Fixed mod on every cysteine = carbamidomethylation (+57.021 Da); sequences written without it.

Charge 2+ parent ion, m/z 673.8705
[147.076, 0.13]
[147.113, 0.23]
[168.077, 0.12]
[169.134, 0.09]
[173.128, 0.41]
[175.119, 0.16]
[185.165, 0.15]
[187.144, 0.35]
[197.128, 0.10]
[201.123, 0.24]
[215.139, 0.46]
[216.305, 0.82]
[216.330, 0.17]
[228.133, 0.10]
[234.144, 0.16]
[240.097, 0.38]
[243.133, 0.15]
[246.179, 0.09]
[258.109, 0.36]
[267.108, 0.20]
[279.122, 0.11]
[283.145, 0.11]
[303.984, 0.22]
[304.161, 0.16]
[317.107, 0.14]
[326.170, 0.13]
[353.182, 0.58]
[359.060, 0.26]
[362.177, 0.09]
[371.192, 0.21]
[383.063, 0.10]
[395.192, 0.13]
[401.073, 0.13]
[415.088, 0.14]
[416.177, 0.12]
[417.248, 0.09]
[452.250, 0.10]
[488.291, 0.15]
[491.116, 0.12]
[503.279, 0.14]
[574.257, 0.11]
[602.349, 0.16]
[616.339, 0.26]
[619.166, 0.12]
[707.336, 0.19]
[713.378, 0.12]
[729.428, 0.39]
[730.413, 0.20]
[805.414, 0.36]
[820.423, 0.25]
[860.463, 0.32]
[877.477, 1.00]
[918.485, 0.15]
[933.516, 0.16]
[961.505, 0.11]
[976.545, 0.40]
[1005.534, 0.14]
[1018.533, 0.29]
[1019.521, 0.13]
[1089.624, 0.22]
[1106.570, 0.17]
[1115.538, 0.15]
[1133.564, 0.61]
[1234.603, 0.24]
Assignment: EQLVFQVEQVK
Confidence: confident
Alternatives: -
Molecular formula: C61H99N15O19
Monoisotopic mass: 1345.7242 Da
Precursor error: +1.7 ppm
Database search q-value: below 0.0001
Peak identities:
147.113 y1
240.097 b2-H2O
246.179 y2
258.109 b2
353.182 b3-H2O
371.192 b3
452.250 b4-H2O
503.279 y4
602.349 y5
713.378 y6-NH3
730.413 y6
877.477 y7
976.545 y8
1089.624 y9

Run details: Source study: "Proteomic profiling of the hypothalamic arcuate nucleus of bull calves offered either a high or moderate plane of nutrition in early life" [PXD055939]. The sample originates from Bos taurus. The sample: material: hypothalamic arcuate nucleus. Proteins were subjected to digestion with trypsin. Fragmentation was carried out by HCD, with Q Exactive HF as the instrument.